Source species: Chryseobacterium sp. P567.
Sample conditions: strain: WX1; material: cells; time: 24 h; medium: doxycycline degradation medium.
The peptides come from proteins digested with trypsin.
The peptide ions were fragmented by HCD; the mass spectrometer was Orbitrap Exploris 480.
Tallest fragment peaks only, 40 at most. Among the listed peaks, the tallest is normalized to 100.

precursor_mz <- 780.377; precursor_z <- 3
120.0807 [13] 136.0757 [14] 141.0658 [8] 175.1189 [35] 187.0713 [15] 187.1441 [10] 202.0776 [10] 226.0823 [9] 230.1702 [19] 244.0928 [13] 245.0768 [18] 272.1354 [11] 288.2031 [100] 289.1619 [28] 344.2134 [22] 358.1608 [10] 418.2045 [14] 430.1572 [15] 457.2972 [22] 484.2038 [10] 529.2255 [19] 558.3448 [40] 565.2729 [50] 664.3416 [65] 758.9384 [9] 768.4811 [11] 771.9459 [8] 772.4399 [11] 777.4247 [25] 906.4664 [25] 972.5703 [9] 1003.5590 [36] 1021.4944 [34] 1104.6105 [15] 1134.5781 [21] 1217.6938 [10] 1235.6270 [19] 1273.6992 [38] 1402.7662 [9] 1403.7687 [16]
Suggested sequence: ADENVYGQNLTLDEIVFENR
ID confidence: 99%
Modifications: none; Chemical formula: C101H155N27O37; Calculated mass: 2338.1077 Da; Share of listed intensity explained: 52%; Bonds covered: 13 of 19; Observed mass: 2338.109 Da; Order taken from the database: A1-D2, E3-N4, Y6-L10
Marked peaks:
120.0807 → imm F
136.0757 → imm Y
175.1189 → y1+
187.0713 → b2+
226.0823 → EN-H2O internal
244.0928 → EN internal
245.0768 → DE internal
272.1354 → y2-NH3+
289.1619 → y2+
358.1608 → LDE internal
418.2045 → y3+
430.1572 → b4+
529.2255 → b5+
565.2729 → y4+
664.3416 → y5+
777.4247 → y6+
906.4664 → y7+
1021.4944 → y8+
1134.5781 → y9+
1235.6270 → y10+